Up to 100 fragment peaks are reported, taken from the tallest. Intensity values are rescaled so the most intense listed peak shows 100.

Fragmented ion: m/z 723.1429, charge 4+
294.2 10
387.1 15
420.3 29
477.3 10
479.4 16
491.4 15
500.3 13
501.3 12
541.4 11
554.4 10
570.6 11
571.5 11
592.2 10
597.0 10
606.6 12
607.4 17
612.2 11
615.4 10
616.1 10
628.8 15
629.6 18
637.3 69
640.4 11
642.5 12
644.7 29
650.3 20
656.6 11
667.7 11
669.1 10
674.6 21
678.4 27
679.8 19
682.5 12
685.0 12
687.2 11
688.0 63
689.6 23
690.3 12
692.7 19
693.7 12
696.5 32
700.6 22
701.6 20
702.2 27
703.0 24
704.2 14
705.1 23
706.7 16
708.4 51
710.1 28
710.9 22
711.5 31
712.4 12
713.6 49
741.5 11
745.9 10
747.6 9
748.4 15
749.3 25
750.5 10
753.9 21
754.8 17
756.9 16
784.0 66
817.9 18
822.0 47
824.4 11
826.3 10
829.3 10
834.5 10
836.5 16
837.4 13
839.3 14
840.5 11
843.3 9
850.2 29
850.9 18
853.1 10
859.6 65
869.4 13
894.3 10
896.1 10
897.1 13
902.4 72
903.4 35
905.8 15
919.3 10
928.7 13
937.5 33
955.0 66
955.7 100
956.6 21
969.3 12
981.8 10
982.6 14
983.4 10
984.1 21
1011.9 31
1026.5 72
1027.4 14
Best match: GKELLAQKLPLWQQAC(cam)ADPNKIPDR (very high, 99%)
Chemical formula: C128H209N37O37S | Precursor error: +3.3 ppm | Source protein: BAR/IMD domain-containing adapter protein 2 (Baiap2, Q8BKX1) | Position in protein: 215-239 | Residues whose order the peaks leave open: G1-K2, E3-L5, Q7-K8, P10-L11, Q13-A15, C16-D18, P19-K21, P23-R25
Ion assignments:
387.1 → y3
500.3 → y4
541.4 → b5
612.2 → b6
637.3 → y16^3+
689.6 → b12^2+
756.9 → y13^2+
784.0 → y20^3+
850.2 → y14^2+
853.1 → b15^2+
902.4 → y23^3+
955.0 → y16^2+
1011.9 → y17^2+
1026.5 → b18^2+

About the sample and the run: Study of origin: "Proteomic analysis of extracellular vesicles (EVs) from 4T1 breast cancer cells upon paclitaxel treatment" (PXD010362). The sample originates from Mus musculus. Experimental condition: strain: 4T1; material: extracellular vesicles; treatment: vehicle (cremophor); time: 72 h; medium: EV-depleted medium with 5% FBS. The instrument used was LTQ Orbitrap Elite. Expect fragment mass errors of up to 0.5 m/z.